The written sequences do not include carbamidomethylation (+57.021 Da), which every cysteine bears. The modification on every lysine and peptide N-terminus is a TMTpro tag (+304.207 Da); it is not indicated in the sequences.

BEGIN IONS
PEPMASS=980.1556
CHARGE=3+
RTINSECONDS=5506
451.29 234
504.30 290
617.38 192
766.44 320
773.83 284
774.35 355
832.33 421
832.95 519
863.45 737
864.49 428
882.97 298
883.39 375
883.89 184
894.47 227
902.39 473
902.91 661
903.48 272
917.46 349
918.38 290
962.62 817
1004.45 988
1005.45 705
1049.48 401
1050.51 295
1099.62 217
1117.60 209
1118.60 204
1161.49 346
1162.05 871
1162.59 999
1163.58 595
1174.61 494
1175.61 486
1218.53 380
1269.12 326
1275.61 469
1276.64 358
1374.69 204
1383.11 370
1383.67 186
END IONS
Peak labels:
- y4, 504.30
- y5, 617.38
- b12-H2O²⁺, 773.83
- b13²⁺, 832.33
- b6, 863.45
- b6 13C, 864.49
- b14²⁺, 883.39
- b15-H2O²⁺, 902.39
- y8, 917.46
- y9, 1004.45
- y9 13C, 1005.45
- b7, 1049.48
- b7 13C, 1050.51
- y10-H2O, 1099.62
- y10, 1117.60
- b20²⁺, 1162.05
- b8, 1162.59
- b8 13C, 1163.58
- y11, 1174.61
- b21²⁺, 1218.53
- b22²⁺, 1269.12
- y12, 1275.61
- y12 13C, 1276.64
- y13, 1374.69
- b24²⁺, 1383.11
Best hit: ADEGSVWIGDTEVTGLSDNALTDLR
Assignment confidence: 0.90
Mods: only the fixed ones; Chemical formula: C119[13C]7H201N31[15N]2O47; Share of listed intensity explained: 68%; From protein: Methionine ABC transporter ATP-binding protein (KY5_0644, A0A291Q248); Protein positions: 63-87; Species: Streptomyces formicae; Measured neutral mass: 2937.445 Da

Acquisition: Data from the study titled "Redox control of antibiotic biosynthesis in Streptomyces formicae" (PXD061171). This one is from Streptomyces formicae. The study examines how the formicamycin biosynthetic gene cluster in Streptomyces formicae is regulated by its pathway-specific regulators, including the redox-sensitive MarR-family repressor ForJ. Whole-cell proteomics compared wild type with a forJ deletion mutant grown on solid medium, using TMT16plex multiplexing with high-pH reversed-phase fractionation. Sample conditions: material: whole-cell biomass; medium: SFM agar; time: 5 days growth. Proteolysis was carried out with trypsin. Recorded with CID fragmentation (instrument: Orbitrap Eclipse). Fragment tolerance: 0.5 m/z.